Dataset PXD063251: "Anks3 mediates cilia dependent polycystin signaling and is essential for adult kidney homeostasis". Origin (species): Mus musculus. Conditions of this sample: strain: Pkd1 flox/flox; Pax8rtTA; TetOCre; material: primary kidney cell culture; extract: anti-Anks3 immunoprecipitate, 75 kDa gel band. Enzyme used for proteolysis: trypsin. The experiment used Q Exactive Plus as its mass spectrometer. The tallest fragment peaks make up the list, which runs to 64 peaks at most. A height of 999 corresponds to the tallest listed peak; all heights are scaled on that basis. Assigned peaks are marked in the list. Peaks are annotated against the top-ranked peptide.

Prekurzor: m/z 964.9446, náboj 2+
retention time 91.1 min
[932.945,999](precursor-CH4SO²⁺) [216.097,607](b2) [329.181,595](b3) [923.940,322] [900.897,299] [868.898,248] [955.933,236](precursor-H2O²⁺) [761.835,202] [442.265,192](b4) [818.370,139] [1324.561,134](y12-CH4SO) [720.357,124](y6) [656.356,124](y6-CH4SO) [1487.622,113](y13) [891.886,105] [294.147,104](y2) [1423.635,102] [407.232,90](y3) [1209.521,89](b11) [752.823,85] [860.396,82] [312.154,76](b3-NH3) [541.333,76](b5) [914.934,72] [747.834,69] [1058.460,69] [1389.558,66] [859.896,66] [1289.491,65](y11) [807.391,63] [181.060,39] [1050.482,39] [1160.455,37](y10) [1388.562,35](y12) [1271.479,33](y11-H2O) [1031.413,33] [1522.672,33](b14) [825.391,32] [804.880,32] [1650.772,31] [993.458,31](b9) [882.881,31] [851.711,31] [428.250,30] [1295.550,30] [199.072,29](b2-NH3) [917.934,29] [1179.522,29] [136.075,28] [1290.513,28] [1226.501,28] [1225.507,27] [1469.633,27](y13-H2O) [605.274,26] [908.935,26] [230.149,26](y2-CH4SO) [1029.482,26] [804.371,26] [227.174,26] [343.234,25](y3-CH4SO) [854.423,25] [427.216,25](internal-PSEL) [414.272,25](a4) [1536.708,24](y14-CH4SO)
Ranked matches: {"SQLIVVEEGSEPSELM[Oxidation]K with a calcium ion in place of two protons (+37.947 Da); the site is not settled": "90%"}